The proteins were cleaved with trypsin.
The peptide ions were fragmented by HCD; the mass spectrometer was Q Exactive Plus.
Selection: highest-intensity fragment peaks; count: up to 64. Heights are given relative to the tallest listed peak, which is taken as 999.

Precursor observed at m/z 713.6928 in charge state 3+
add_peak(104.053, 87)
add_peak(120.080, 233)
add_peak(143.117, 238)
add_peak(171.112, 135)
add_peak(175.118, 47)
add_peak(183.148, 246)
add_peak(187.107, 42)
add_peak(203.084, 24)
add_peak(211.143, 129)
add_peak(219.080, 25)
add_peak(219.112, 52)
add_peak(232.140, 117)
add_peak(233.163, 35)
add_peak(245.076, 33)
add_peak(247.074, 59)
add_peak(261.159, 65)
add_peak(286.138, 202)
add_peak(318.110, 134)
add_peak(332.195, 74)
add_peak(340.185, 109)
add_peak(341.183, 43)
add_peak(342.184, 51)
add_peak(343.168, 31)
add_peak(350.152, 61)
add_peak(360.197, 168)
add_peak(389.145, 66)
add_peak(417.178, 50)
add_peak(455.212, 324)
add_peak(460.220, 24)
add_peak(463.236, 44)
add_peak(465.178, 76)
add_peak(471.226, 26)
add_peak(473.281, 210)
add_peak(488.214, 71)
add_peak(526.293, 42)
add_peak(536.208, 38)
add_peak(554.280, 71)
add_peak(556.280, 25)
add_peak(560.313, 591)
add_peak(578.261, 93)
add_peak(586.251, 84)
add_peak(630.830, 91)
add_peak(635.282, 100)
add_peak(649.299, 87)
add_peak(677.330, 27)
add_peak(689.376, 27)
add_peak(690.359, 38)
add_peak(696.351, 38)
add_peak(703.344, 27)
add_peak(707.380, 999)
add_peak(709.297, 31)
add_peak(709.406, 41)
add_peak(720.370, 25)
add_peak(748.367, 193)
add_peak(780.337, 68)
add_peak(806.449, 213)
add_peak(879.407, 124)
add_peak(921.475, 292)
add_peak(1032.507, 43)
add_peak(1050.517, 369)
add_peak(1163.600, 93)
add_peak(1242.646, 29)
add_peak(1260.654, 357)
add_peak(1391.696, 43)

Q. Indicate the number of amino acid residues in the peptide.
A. 19 residues.

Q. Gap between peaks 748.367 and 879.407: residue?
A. Gap: 131.040 | Match: methionine (M) | Residue mass: 131.040

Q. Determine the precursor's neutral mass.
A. 2138.057 Da. Working: subtract the proton mass 1.00728 from the m/z, then multiply by 3.

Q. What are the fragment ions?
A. 104.053 is imm. M, 120.080 is imm. F, 143.117 is a2, 171.112 is b2, 175.118 is y1, 183.148 is internal-PI-CO, 203.084 is internal-MA, 211.143 is internal-PI, 219.080 is internal-DM-CO, 219.112 is internal-AF, 232.140 is y2, 233.163 is internal-FL-CO, 245.076 is internal-ED, 247.074 is internal-DM, 261.159 is internal-FL, 286.138 is b3, 318.110 is internal-DMA, 332.195 is internal-AFL, 340.185 is internal-PIE, 342.184 is internal-LMP, 343.168 is y3-NH3, 350.152 is internal-MAF, 360.197 is y3, 417.178 is b4, 455.212 is internal-PIED, 460.220 is a5, 463.236 is internal-MAFL, 465.178 is internal-DMAF, 471.226 is internal-MPIE, 473.281 is y4, 488.214 is b5, 554.280 is internal-PIEDV, 560.313 is y5, 630.830 is y11 2+, 635.282 is b6, 689.376 is y6-H2O, 690.359 is y6-NH3, 696.351 is y12 2+, 707.380 is y6, 720.370 is a7, 748.367 is b7, 806.449 is y7, 879.407 is b8, 921.475 is y8, 1032.507 is y9-H2O, 1050.517 is y9, 1163.600 is y10, 1242.646 is y11-H2O, 1260.654 is y11, 1391.696 is y12

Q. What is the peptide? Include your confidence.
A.
- AVDMAFLMPIEDVFSIQGR, high